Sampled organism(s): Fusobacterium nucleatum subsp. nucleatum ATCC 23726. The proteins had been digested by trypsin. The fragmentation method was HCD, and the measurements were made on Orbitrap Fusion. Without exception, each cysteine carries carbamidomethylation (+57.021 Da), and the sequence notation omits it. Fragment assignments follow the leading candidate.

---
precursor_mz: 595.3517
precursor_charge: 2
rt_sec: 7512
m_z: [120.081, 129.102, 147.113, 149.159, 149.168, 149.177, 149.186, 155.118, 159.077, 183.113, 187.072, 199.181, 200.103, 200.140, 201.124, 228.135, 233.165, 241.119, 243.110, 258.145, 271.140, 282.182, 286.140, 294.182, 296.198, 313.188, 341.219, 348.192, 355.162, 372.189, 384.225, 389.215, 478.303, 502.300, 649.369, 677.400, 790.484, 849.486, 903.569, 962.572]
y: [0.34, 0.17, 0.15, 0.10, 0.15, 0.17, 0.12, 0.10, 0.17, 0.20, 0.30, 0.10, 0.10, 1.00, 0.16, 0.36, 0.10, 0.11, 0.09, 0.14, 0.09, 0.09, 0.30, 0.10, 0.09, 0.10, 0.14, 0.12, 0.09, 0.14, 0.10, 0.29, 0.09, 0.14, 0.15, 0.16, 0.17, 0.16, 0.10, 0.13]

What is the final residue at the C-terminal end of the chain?
K, that is, lysine.

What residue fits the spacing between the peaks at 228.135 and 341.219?
A difference of 113.084 is observed; it matches leucine or isoleucine (L/I), residue mass 113.084.

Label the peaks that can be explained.
a2: 200.14
b2: 228.14
imm. F: 120.08
y3: 389.22
int. LS-H2O: 183.11
y1-H2O: 129.10
y7: 849.49
int. LS: 201.12
y5: 649.37
y1: 147.11
y3-NH3: 372.19
b3: 341.22
y4: 502.30
y2-NH3: 258.15
y8: 962.57
int. SLF: 348.19
int. NQ: 243.11

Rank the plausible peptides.
NLLSLFLNQK (near certain)
Further peaks fit a co-eluting peptide: DAVIIAQALFK/2 at m/z 594.85, with b2 187.07, b3 286.14, y2 294.18, y4 478.30, y6 677.40, y7 790.48, y8 903.57